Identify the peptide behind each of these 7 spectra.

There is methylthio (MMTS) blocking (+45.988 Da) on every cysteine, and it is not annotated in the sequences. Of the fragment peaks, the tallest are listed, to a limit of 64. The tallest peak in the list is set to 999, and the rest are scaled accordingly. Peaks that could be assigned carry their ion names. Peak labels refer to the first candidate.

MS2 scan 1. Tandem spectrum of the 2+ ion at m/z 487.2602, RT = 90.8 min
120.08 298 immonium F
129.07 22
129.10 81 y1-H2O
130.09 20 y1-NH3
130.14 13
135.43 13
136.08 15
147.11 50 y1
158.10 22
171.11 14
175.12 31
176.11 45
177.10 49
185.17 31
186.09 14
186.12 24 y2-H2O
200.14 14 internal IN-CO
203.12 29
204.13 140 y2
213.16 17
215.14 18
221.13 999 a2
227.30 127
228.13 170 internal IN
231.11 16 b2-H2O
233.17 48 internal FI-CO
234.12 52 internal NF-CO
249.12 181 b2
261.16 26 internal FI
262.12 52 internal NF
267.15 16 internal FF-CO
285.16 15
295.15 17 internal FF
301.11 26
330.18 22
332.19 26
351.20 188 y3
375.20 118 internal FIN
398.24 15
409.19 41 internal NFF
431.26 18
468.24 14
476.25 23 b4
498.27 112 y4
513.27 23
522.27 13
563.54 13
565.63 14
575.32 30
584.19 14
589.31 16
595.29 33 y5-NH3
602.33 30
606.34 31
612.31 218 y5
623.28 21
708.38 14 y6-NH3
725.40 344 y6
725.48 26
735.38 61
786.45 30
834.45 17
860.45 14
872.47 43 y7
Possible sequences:
1) TFINFFGK 0.99
Precursor mass error: -1.1 ppm; Intensity explained: 78%; Cleavages seen: 7 of 7; Precursor neutral mass: 972.506 Da

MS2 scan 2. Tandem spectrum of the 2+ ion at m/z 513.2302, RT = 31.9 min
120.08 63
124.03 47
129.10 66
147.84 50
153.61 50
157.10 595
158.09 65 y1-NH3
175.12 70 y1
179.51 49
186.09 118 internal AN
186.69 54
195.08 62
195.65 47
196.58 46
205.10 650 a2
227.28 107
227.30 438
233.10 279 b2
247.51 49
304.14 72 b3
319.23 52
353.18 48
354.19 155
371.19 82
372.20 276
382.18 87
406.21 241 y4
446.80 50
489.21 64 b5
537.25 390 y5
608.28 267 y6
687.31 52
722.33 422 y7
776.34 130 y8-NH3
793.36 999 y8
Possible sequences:
1) TMANAMSSGR 0.99
Precursor mass error: +2.8 ppm; Intensity explained: 60%; Cleavages seen: 6 of 9; Precursor neutral mass: 1024.446 Da

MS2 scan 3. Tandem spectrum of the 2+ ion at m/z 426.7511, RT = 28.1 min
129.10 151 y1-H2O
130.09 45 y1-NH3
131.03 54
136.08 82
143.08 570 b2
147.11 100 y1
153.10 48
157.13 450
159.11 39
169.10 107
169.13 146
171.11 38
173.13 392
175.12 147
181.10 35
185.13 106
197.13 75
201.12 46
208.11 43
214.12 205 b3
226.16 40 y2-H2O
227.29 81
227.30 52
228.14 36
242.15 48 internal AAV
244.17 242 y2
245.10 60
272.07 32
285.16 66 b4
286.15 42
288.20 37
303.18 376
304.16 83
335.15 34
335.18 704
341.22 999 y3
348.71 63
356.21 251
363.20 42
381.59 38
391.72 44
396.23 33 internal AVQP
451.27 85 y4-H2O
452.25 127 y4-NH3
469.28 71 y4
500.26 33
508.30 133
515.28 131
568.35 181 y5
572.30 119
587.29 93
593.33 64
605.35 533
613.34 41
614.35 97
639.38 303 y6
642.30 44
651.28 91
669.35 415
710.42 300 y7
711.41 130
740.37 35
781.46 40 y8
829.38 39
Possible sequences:
1) AAAAVQPPK 0.99
Precursor mass error: +1.3 ppm; Intensity explained: 38%; Cleavages seen: 8 of 8; Protein match: RGG repeats nuclear RNA binding protein C (RGGC, Q9LVT8); Precursor neutral mass: 851.488 Da

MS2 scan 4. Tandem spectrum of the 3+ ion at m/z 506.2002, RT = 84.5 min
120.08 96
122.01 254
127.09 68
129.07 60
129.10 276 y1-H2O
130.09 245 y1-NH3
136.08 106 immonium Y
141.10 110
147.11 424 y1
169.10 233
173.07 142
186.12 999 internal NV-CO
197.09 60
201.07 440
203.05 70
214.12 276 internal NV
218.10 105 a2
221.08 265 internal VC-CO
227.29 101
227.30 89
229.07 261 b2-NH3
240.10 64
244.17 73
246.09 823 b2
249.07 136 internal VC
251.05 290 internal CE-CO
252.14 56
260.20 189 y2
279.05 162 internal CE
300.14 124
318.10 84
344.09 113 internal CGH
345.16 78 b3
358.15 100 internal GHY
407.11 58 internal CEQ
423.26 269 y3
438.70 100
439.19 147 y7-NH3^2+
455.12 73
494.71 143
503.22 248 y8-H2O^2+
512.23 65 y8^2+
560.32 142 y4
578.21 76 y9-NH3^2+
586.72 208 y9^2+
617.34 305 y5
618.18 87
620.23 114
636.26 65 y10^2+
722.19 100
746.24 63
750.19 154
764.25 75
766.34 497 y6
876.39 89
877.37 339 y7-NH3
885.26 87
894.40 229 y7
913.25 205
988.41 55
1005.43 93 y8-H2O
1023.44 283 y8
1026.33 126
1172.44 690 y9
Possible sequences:
1) MNVCEQCGHYLK 0.99
Precursor mass error: -0.9 ppm; Intensity explained: 70%; Cleavages seen: 10 of 11; Protein match: Acetyl-coenzyme A carboxylase carboxyl transferase subunit beta, chloroplastic (accD, P56765); Precursor neutral mass: 1515.579 Da

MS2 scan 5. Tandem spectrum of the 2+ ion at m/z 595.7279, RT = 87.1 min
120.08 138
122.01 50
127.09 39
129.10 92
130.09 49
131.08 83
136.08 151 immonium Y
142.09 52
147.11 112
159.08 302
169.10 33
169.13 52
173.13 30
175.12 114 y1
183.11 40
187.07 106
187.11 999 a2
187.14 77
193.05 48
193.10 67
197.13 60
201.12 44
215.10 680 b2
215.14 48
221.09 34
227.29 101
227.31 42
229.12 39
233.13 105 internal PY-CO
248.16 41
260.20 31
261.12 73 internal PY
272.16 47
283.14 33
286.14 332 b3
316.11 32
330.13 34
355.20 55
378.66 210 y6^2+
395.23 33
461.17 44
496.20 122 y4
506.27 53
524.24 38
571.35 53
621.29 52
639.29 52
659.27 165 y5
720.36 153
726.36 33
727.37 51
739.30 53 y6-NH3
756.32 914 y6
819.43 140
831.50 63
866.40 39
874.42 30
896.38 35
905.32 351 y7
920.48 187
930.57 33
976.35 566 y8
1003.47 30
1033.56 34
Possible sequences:
1) DVACPYCTAR 0.99
Precursor mass error: +2.0 ppm; Intensity explained: 60%; Cleavages seen: 6 of 9; Precursor neutral mass: 1189.441 Da

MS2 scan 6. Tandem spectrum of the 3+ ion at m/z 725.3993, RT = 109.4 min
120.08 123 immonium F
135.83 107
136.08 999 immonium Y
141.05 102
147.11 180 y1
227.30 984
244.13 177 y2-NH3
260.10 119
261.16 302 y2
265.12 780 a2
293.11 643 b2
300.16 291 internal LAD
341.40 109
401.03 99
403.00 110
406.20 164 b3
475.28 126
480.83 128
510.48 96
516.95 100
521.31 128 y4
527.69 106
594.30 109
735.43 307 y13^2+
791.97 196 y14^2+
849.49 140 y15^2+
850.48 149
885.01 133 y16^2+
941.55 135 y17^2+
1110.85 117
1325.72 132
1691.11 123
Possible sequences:
1) YELADLPSDARPLLVFINK 0.90
Precursor mass error: -1.0 ppm; Intensity explained: 63%; Cleavages seen: 8 of 18; Precursor neutral mass: 2173.176 Da

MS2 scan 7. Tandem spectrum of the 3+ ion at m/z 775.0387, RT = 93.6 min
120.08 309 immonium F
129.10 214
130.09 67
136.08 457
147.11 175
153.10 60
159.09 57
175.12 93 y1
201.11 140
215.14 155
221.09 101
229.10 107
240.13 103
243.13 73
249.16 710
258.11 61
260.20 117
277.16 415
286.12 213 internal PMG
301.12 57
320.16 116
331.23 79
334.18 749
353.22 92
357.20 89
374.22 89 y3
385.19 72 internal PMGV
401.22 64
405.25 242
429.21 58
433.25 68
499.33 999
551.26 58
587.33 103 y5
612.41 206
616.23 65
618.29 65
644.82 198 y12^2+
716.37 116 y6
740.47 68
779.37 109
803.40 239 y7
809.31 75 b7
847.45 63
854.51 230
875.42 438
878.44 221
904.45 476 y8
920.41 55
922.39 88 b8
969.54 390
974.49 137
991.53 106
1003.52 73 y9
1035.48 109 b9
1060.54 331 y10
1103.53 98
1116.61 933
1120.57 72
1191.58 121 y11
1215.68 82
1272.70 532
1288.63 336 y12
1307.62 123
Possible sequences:
1) FAQAQNCLLPMGVTSENVAQR 0.99
Precursor mass error: +1.0 ppm; Intensity explained: 24%; Cleavages seen: 12 of 20; Protein match: 3-ketoacyl-CoA thiolase 2, peroxisomal (PED1, Q56WD9); Precursor neutral mass: 2322.094 Da

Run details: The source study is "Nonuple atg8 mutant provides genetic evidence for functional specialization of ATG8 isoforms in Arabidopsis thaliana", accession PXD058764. The material is from Arabidopsis thaliana. Conditions of this sample: strain: Col-0; material: seedlings, 7-day-old; extract: streptavidin pull-down of biotinylated proteins, on-bead trypsin digest. The protease here was trypsin. Tandem mass spectra were obtained on Orbitrap Exploris 480 by means of HCD fragmentation.